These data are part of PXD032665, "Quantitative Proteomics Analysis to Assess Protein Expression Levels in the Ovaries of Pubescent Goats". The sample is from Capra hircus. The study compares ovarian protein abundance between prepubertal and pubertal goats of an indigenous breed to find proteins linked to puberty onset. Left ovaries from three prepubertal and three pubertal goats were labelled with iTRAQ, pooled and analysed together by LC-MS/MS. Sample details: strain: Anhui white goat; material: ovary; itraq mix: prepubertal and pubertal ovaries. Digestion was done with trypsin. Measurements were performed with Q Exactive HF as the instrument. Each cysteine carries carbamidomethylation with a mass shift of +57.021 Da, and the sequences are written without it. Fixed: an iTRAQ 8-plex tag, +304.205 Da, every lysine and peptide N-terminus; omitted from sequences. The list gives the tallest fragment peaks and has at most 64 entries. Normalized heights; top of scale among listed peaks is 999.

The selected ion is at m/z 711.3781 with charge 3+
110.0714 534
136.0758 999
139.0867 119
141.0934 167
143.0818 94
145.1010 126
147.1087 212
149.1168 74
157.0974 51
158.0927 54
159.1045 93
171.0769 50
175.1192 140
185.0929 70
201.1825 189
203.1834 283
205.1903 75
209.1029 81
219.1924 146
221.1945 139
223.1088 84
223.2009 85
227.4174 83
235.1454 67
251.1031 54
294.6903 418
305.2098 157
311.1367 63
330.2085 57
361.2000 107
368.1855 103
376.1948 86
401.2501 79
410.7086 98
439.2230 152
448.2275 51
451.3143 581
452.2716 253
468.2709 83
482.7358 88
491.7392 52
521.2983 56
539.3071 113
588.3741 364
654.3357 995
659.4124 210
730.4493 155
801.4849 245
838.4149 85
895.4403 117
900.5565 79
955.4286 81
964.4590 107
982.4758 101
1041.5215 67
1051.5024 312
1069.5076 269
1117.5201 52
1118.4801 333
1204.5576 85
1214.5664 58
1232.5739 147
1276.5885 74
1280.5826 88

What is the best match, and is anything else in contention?
* FSDPSGSSYVAAAHK - 99%

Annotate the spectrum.
110.07 (imm H) | 136.08 (imm Y) | 143.08 (int AA) | 157.10 (int PS-CO) | 185.09 (int PS) | 209.10 (int AH) | 223.11 (int SY-CO) | 251.10 (int SY) | 294.69 (y2++) | 305.21 (cleaved tag) | 330.21 (y3++) | 401.25 (y5++) | 451.31 (y1) | 521.30 (b2-H2O) | 539.31 (b2) | 588.37 (y2) | 654.34 (b3) | 659.41 (y3) | 730.45 (y4) | 801.48 (y5) | 838.41 (b5) | 895.44 (b6) | 900.56 (y6) | 964.46 (b7-H2O) | 982.48 (b7) | 1051.50 (b8-H2O) | 1069.51 (b8) | 1214.57 (b9-H2O) | 1232.57 (b9)

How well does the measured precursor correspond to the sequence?
The theoretical value, m/z 711.3793, yields a relative error of -1.6 ppm.

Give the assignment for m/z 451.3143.
The ion y1 accounts for m/z 451.3143: the last residue (K), charge 1+.